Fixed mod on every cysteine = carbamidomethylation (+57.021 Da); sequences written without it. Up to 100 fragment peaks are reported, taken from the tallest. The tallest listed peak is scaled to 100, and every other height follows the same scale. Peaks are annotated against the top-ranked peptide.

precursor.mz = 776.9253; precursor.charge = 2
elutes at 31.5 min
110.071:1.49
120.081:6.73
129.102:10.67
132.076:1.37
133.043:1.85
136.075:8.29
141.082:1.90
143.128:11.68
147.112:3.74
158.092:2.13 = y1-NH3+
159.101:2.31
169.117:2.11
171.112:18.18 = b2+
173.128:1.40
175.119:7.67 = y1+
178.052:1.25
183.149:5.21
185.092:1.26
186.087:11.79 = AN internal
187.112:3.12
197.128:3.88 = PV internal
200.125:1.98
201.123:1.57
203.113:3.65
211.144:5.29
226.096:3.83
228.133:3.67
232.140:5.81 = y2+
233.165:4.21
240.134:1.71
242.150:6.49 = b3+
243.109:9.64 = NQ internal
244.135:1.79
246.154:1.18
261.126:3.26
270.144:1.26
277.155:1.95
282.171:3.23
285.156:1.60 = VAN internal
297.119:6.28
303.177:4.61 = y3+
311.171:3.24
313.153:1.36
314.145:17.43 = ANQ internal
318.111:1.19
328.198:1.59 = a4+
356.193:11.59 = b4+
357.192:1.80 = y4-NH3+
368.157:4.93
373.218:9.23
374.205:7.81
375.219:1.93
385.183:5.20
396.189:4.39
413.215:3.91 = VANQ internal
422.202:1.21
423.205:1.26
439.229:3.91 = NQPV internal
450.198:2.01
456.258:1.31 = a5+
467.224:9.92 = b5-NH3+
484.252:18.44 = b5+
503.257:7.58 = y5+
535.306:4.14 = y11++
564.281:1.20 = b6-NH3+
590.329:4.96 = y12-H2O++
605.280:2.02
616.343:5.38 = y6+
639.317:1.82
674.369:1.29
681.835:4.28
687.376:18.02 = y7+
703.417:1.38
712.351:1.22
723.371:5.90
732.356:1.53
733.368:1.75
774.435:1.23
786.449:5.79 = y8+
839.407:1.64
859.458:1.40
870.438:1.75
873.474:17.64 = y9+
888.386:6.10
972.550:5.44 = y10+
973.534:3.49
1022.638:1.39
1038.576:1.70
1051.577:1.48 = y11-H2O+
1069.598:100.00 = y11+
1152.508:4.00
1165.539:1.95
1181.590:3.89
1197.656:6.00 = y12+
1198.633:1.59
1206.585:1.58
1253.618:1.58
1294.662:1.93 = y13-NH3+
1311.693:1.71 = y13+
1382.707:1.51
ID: AVANQPVSVAIEAAGR 0.99
Formula: C66H113N21O22
Calculated mass: 1551.8369 Da
Mass error: -0.6 ppm
Intensity explained: 61%
Bonds covered: 13 of 15
From protein: (wild Malaysian banana) hypothetical protein (GSMUA_313050.1, A0A804KUK0)
Position in protein: 265-280
Measured neutral mass: 1551.836 Da
Order not fixed by the main ion series: A1-V2, E12-A13

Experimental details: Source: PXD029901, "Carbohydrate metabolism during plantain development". Sample from Musa AAB Group. Sample details: material: fruit pulp; extract: phenol extraction, ammonium acetate precipitation, tryptic digest. Digestion protease: trypsin. Spectrometer: Q Exactive.